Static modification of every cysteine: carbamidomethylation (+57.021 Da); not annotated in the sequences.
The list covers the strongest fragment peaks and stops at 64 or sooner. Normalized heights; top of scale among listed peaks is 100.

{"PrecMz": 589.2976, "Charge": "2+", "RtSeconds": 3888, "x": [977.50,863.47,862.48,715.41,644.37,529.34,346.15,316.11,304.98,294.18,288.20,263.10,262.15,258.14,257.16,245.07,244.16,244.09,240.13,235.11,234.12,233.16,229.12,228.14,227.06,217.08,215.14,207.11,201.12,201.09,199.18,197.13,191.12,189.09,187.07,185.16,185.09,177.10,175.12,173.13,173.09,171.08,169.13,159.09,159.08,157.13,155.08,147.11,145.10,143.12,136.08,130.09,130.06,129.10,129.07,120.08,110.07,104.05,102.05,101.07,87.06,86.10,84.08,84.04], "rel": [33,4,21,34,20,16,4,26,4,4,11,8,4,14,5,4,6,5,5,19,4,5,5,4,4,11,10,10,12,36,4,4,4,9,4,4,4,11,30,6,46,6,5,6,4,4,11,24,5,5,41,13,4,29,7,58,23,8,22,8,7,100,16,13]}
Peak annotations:
- 175.12: y1
- 288.20: y2
- 529.34: y4
- 644.37: y5
- 715.41: y6
- 862.48: y7
- 977.50: y8
- 201.09: b2
- 316.11: b3
- 173.09: a2
- 159.08: AD-CO internal
- 187.07: AD internal
- 217.08: ED-CO internal
- 227.06: ED-H2O internal
- 235.11: DF-CO internal
- 244.09: DQ internal
- 245.07: ED internal
- 263.10: DF internal
- 84.04: imm(E-H2O)
- 86.10: imm(L/I)
- 101.07: imm(Q)
- 102.05: imm(E)
- 120.08: imm(F)
Sequences that fit:
1. AEDFADQILR - very high
Chemical formula: C51H80N14O18 | Monoisotopic mass: 1176.5775 Da | Share of listed intensity explained: 60% | Bond coverage: 7 of 9 | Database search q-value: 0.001 | Residues the ladder does not order: A1-E2, Q7-I8

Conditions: Digestion: trypsin. Fragment spectra were generated by HCD and measured on Q Exactive HF-X.